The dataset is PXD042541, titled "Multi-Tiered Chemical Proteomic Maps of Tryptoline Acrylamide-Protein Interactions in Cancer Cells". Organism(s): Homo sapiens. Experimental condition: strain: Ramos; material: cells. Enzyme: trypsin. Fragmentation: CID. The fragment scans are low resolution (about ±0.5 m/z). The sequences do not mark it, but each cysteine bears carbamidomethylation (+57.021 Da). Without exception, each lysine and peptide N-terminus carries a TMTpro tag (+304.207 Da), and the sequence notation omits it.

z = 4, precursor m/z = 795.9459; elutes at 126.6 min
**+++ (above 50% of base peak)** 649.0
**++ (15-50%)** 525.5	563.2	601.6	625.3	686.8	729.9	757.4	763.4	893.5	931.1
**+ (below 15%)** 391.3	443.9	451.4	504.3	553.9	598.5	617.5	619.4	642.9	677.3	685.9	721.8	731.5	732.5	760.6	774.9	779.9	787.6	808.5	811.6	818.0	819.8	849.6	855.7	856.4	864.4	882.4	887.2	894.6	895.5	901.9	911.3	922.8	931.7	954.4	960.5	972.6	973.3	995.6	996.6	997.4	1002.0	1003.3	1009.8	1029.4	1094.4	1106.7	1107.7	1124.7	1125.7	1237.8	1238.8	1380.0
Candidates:
1. VSVGIHKEDIDAAIETYNLLSER - almost certain
Calculated mass: 3179.7323 Da; Precursor mass error: +7.0 ppm; Bond coverage: 12 of 22; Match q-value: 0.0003; Protein: Ribonucleoside-diphosphate reductase large subunit (RRM1, P23921); Residues: 174-196; Neutral mass: 3179.754 Da; Order not fixed by the main ion series: V1-I5, H6-D9, I10-D11, S21-R23
Peak assignments:
mz,ion
391.3,y3
504.3,y4
563.2,y9 2+ or b10 3+
601.6,b11 3+
617.5,y5
625.3,b12 3+
649.0,b13 3+
686.8,b14 3+
729.9,b15 3+ or b8 2+
731.5,y6
760.6,b5
763.4,b16 3+
787.6,b9 2+
855.7,b18 3+
893.5,b19 3+
894.6,y7
895.5,y7 iso1
931.1,b20 3+
972.6,b13 2+
995.6,y8
996.6,y8 iso1
1029.4,b14 2+
1106.7,y9-H2O
1124.7,y9
1125.7,y9 iso1
1237.8,y10
1238.8,y10 iso1